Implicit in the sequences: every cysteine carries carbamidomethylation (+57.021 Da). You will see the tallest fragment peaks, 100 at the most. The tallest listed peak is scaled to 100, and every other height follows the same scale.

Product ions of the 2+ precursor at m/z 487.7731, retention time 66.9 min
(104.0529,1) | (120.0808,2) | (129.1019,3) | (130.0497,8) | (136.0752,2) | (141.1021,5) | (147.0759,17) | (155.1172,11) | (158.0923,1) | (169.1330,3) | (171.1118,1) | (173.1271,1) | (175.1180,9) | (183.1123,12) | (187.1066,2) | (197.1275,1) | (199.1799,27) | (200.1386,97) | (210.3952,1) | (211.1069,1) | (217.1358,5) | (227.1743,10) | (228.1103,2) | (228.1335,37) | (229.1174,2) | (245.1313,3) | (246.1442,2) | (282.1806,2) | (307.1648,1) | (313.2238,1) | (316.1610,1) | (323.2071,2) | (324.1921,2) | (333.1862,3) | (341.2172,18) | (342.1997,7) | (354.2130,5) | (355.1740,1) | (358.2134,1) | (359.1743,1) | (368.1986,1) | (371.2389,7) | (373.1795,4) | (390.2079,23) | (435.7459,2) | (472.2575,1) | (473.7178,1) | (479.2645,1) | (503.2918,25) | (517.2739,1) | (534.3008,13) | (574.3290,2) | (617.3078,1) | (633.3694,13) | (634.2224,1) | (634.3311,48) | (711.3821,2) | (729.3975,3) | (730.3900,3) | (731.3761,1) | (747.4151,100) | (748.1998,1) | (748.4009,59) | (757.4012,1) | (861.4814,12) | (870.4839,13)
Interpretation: NILMLGGTR
Reliability: 0.90
Competing matches: nothing close
Modifications: none | Theoretical neutral mass: 973.5379 Da | Mass error: -6.4 ppm | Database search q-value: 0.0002 | Protein match: NAD-dependent epimerase/dehydratase domain-containing protein (AXG93_3822s1230, A0A176WJZ0) | Protein positions: 93-101 | Protein's organism: Marchantia polymorpha
Peak assignments:
175.1180	y(1)+
333.1862	y(3)+
390.2079	y(4)+
503.2918	y(5)+
634.3311	y(6)+
747.4151	y(7)+
228.1335	b(2)+
341.2172	b(3)+
472.2575	b(4)+
158.0923	y(1)-NH3+
316.1610	y(3)-NH3+
373.1795	y(4)-NH3+
617.3078	y(6)-NH3+
729.3975	y(7)-H2O+
730.3900	y(7)-NH3+
211.1069	b(2)-NH3+
323.2071	b(3)-H2O+
324.1921	b(3)-NH3+
200.1386	a(2)+
313.2238	a(3)+
479.2645	parent-NH3++
171.1118	int. LG
199.1799	int. IL-CO
217.1358	int. LM-CO
227.1743	int. IL
245.1313	int. LM
358.2134	int. ILM
359.1743	int. MLGG
104.0529	immonium M

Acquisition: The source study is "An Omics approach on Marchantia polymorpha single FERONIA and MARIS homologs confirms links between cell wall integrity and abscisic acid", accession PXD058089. The sample analysed here came from Marchantia polymorpha. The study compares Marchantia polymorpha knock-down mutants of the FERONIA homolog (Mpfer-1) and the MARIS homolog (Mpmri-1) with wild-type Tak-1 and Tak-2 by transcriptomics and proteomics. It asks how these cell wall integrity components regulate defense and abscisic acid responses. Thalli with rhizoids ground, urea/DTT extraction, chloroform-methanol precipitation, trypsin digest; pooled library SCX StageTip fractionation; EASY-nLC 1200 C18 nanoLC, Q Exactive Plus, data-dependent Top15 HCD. Conditions of this sample: run type: fraction series; material: thallus with rhizoids; pooled conditions: Tak-1, Tak-2, Mpfer-1, Mpmri-1; extract: strong cation exchange fractionation; fraction: SCX fraction 8. Proteins were proteolysed with trypsin. Fragment spectra were generated by HCD and measured on Q Exactive Plus.